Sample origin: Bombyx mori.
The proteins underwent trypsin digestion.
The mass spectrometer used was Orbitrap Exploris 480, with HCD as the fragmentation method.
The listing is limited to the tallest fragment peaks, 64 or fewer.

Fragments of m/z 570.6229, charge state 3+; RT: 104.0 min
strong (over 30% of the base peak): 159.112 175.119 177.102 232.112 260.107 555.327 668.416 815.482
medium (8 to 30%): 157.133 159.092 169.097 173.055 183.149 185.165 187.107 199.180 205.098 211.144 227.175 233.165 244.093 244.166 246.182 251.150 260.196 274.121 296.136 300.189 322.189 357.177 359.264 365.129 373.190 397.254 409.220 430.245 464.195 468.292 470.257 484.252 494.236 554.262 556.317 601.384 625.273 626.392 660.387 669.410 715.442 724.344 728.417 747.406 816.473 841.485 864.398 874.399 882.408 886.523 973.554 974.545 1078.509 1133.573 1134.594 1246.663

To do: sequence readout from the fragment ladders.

The precursor's neutral mass is 1708.847 Da, given m/z 570.6229 and charge 3+.

Stepping through the y ions from the C-terminus, beginning from water plus a proton (19.018):
y2 260.196: +241.178 = a gap, perhaps K + L/I
y3 397.254: +137.058 = H
y4 468.292: +71.038 = A
y5 555.327: +87.035 = S
y6 668.416: +113.089 = L/I
y7 815.482: +147.066 = F
y8 886.523: +71.041 = A
y9 973.554: +87.031 = S
y10 1133.573: +160.019 = C(+57.02)
y11 1246.663: +113.090 = L/I
What remains between the final y ion and the whole peptide (MH+)? 463.19 = a stretch of undetermined residues

From a start of one proton (1.007), the b ions read from the N-terminal end:
b2 205.098: +204.091 = a gap, perhaps F + G
b3 365.129: +160.031 = C(+57.02)
b4 464.195: +99.066 = V

Together the steps give [204.091 Da]C[Carbamidomethyl]VLC[Carbamidomethyl]SAFLSAH[241.178 Da], with each open stretch written as its mass. L is written for L/I.

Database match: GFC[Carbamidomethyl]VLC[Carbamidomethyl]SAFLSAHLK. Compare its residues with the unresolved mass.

204.091 = GF (calculated 204.090)
241.178 = LK (calculated 241.179)
Peptide mass: 1708.843 Da (calculated).

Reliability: very strong, 99%
Annotation:
260.196  y2 +LK
397.254  y3 +H
468.292  y4 +A
555.327  y5 +S
668.416  y6 +L
815.482  y7 +F
886.523  y8 +A
973.554  y9 +S
1133.573  y10 +C[Carbamidomethyl]
1246.663  y11 +L
205.098  b2 +GF
365.129  b3 +C[Carbamidomethyl]
464.195  b4 +V
177.102  a2
296.136  int(SAH)
322.189  int(AHL)
373.190  int(C[Carbamidomethyl]VL)
409.220  int(LSAH)